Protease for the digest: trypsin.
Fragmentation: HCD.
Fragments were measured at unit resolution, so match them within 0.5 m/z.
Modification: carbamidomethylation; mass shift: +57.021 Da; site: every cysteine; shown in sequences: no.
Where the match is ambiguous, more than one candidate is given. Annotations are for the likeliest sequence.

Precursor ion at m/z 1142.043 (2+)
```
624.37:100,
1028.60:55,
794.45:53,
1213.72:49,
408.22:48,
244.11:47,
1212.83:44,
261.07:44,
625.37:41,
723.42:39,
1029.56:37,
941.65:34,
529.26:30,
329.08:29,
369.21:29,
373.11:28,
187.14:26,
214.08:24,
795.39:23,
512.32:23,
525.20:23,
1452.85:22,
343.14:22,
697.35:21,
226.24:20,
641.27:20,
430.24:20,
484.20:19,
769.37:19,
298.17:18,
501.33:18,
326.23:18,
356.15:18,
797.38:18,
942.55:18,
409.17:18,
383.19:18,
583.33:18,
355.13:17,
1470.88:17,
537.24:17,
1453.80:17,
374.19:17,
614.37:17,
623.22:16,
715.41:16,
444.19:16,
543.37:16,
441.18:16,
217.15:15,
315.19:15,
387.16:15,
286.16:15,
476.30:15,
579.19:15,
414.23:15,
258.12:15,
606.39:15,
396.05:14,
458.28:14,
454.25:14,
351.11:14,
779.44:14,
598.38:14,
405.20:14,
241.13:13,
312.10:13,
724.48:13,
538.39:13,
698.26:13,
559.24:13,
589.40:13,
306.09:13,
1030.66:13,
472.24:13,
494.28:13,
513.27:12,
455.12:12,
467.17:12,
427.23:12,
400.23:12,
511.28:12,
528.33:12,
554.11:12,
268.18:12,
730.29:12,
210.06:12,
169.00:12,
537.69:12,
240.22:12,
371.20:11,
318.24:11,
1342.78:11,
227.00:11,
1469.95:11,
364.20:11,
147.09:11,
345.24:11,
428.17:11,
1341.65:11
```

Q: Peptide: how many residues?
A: The peptide is 21 residues long.

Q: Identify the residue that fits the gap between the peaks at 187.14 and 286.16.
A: Observed difference: 99.02. Matching residue: valine (V). Residue mass: 99.07.

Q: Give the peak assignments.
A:
147.09: y1
261.07: y2
408.22: y3
537.24: y4
624.37: y5
723.42: y6
794.45: y7
941.65: y8
1028.60: y9
1212.83: y11
1341.65: y12
187.14: b2
286.16: b3
400.23: b4
529.26: b5
715.41: b7
1342.78: b13
268.18: b3-H2O
383.19: b4-NH3
511.28: b5-H2O
512.32: b5-NH3
641.27: b6-NH3
697.35: b7-H2O
797.38: b8-NH3
258.12: a3
501.33: a5
409.17: y3+i
625.37: y5+i
724.48: y6+i
795.39: y7+i
1029.56: y9+i

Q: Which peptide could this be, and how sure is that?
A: ADVNEEGVQEALSFAVSEFNK (almost certain)

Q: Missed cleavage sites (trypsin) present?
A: There are none.

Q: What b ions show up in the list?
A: b2, b3, b4, b5, b7 and b13.